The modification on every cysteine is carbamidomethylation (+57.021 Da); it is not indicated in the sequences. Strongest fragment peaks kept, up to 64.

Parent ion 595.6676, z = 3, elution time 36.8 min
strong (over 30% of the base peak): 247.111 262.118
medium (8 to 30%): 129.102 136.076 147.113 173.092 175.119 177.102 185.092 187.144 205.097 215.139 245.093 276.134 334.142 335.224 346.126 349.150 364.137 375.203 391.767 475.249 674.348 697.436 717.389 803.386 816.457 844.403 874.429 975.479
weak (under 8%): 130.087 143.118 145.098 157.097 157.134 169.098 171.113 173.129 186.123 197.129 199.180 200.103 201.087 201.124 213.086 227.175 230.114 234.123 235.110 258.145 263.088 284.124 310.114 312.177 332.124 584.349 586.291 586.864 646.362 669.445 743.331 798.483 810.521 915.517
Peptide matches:
1. RKDALLITAEAQAQEK [0.99]
Calculated monoisotopic mass: 1783.9792 Da; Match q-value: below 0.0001; Protein: Inner membrane protein YqiK (MXAN_3571, Q1D6G2); Location: 384-399
Explained peaks: y1 147.113, y4 475.249, y6 674.348, y7 803.386, y8 874.429, y9 975.479, b5 584.349, b6 697.436, b7 810.521, y1-H2O 129.102, y1-NH3 130.087, y2-H2O 258.145, a6 669.445

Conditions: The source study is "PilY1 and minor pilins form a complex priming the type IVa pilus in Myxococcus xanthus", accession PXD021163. Species: Myxococcus xanthus DK 1622. Conditions of this sample: strain: DK1622 derivative. Cleavage enzyme: trypsin. The peptides were measured on Q Exactive.